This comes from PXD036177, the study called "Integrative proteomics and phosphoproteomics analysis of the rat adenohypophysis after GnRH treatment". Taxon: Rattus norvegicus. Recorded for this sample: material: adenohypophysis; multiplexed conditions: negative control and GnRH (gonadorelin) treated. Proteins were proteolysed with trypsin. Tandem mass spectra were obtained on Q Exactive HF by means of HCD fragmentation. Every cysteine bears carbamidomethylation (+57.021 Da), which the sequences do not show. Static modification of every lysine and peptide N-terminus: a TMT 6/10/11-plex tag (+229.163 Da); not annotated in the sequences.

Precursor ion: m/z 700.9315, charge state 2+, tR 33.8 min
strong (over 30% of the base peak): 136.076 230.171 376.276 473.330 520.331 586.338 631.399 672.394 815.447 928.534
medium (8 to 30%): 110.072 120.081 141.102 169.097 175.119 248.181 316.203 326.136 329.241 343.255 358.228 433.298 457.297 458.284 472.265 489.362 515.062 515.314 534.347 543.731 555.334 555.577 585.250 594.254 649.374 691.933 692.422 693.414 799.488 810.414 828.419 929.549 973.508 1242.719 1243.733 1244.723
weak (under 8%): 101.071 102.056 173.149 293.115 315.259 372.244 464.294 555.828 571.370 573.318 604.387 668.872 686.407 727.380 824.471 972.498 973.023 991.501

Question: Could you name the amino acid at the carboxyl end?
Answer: That is lysine (K).

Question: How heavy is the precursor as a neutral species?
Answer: The calculation (m/z − 1.00728) × 2 returns 1399.848 Da.

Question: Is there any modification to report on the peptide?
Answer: None to report.

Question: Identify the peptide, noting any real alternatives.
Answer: GANTELLPK
Match confidence: secure, 98%

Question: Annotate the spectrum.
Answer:
- 473.330: y2+
- 230.171: tag ion
- 376.276: y1+
- 928.534: b7+
- 815.447: b6+
- 692.422: precursor-NH3++
- 691.933: precursor-H2O++
- 358.228: b2+
- 102.056: Imm-E
- 573.318: b4+

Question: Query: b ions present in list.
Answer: b2, b4, b6 and b7.